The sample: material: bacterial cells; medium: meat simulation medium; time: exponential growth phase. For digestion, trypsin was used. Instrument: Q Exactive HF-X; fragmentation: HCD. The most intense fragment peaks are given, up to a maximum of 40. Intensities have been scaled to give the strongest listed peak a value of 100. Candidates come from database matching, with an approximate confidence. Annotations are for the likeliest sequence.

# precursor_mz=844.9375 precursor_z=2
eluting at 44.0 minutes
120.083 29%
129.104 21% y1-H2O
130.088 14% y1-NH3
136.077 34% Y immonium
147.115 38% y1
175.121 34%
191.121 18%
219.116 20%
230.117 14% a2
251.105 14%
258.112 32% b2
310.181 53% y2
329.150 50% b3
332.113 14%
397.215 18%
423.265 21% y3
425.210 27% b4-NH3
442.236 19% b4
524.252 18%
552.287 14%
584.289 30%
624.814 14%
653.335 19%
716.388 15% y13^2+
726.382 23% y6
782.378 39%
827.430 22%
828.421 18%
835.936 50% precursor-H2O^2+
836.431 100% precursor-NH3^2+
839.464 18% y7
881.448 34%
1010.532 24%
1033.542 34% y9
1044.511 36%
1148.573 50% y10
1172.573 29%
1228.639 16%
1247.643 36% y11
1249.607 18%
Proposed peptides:
#1 QEALVDGHLSTDIYK 99%
Modifications: none | Chemical formula: C74H117N19O26 | Neutral mass: 1687.860 Da | Stretches of unproven order: Q1-E2, G7-H8, S10-D12